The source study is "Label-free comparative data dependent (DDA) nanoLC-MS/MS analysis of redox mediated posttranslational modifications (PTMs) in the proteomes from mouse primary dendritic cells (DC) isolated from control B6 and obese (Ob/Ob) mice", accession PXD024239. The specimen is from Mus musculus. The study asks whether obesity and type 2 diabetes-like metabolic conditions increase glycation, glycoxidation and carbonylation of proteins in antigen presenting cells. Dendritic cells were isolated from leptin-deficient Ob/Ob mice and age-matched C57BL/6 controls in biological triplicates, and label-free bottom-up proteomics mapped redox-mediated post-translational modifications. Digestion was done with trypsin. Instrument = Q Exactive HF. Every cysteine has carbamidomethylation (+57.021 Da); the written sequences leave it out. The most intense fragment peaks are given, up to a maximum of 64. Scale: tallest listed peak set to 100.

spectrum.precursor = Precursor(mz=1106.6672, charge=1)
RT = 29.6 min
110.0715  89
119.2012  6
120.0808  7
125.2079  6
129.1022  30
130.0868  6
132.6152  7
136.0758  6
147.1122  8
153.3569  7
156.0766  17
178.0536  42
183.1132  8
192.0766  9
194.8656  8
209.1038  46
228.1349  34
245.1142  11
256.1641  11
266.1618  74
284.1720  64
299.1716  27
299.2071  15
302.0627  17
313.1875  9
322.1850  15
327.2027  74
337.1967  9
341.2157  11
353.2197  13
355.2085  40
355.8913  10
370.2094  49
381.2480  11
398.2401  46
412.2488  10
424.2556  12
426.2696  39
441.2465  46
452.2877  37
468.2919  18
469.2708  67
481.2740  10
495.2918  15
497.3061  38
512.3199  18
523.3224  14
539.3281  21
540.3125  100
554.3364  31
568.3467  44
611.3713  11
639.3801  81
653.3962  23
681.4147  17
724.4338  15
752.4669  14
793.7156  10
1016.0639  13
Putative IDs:
- VVAGVAAALAHK: 0.99
Molecular formula: C50H87N15O13 | Calculated mass: 1105.6608 Da | Explained intensity: 49% | Bonds covered: 8 of 11 | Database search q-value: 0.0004 | Measured neutral mass: 1105.660 Da | Residues the ladder does not order: V1-G4
Peak assignments: 110.0715 = immonium H, 129.1022 = y1-H2O, 147.1122 = y1, 228.1349 = internal-VAG, 256.1641 = internal-AAL, 266.1618 = y2-H2O, 284.1720 = y2, 299.1716 = internal-AGVA, 299.2071 = a4, 313.1875 = internal-VAAA, 322.1850 = internal-LAH, 327.2027 = b4, 337.1967 = y3-H2O, 355.2085 = y3, 426.2696 = b5, 468.2919 = y4, 497.3061 = b6, 539.3281 = y5, 568.3467 = b7, 639.3801 = b8, 752.4669 = b9